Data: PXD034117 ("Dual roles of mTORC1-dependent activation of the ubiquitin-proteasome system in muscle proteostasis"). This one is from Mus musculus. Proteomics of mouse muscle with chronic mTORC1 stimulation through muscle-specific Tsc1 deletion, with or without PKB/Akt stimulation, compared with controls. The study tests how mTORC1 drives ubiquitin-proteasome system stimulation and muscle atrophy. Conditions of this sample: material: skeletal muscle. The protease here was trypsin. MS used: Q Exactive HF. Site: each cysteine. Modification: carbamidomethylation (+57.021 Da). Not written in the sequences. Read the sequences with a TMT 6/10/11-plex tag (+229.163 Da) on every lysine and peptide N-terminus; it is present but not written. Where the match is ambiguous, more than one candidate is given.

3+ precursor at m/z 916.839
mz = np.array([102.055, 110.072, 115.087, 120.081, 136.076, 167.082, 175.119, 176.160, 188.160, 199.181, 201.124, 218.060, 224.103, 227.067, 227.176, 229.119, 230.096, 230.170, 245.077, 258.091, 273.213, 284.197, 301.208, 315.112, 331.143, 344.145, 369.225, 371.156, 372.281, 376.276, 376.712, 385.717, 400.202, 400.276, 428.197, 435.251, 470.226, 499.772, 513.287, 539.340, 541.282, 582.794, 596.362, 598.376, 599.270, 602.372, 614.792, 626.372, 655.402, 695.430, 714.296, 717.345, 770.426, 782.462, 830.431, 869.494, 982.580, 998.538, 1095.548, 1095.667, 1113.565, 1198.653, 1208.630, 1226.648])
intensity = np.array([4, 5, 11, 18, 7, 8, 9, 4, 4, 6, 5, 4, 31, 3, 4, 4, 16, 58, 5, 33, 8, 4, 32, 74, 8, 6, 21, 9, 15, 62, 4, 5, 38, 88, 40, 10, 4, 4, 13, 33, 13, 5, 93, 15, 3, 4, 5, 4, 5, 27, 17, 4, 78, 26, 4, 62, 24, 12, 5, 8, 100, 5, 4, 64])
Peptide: AVPTGDVEDLPCGLLLSSVGYK
Reliability: 0.99
Could also be: none
PTMs: only the fixed ones; Elemental formula: C117[13C]8H204N26[15N]2O38S; Bond coverage: 17 of 21; Protein: NADPH:adrenodoxin oxidoreductase, mitochondrial (Fdxr, Q61578); Protein positions: 345-366; Organism: Mus musculus; Measured neutral mass: 2747.495 Da
Fragment matches:
1113.565  b9
596.362  y3
400.276  b2
770.426  b6
315.112  int. PCG
1226.648  b10
869.494  b7
376.276  y1
230.170  cleaved tag
428.197  int. LPCG
258.091  int. PC
539.340  y2
301.208  b1
695.430  y4
782.462  y5
982.580  y7
230.096  int. PC-CO
598.376  b4
372.281  a2
541.282  int. PCGLL
998.538  b8
435.251  y6(2+)
371.156  int. PTGD
273.213  a1
331.143  int. CGL
1095.667  y8
136.076  imm. Y
344.145  int. DVE
199.181  int. LL-CO
245.077  int. ED
201.124  int. LS
1198.653  a10
655.402  b5
1095.548  b9-H2O
102.055  imm. E
227.176  int. LL
218.060  int. CG
1208.630  b10-H2O
284.197  int. GLL
229.119  int. VE
470.226  int. PTGDV
227.067  int. ED-H2O
599.270  int. PTGDVE